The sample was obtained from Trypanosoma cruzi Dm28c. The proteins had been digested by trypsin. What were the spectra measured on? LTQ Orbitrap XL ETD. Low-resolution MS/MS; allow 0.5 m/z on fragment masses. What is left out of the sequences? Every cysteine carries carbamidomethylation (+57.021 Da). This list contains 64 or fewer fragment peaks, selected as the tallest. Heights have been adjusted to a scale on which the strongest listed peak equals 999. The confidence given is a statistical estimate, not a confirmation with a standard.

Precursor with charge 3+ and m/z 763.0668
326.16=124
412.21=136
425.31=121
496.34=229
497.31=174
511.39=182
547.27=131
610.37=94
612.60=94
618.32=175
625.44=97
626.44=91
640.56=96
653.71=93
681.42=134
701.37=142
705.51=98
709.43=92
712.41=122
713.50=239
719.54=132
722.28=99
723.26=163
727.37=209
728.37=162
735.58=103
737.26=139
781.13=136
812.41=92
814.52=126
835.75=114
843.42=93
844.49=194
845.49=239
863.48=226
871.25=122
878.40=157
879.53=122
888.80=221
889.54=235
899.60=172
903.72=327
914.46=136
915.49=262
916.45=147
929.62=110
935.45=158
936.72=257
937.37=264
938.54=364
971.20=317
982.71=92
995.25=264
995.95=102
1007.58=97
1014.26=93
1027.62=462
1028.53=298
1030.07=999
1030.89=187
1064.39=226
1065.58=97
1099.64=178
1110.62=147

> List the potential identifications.
AAGVIVSESPAQLGELM[Oxidation]AEAISK, 0.99

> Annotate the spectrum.
b21^2 = 1027.62; y18^2 = 938.54; b20^2 = 971.20; y19^2 = 995.25; y16^2 = 845.49; y10 = 1064.39; b8 = 727.37; b6 = 511.39; y6 = 618.32; b19^2 = 935.45; y8 = 878.40; b12 = 1110.62; b5 = 412.21; y15^2 = 781.13; y5 = 547.27; b9 = 814.52; b18^2 = 871.25; b17^2 = 835.75; b15^2 = 705.51; y9 = 1007.58; y10 13C = 1065.58; b13^2 = 612.60; b8-18 = 709.43

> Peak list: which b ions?
b5, b6, b8, b9, b12, b13, b15, b17, b18, b19, b20 and b21.

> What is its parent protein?
Succinate--CoA ligase [ADP-forming] subunit alpha, mitochondrial (C3747_261g38, A0A2V2VI44), residues 276 to 298; it is shared, with other genes numbering 2.

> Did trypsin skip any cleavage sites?
None.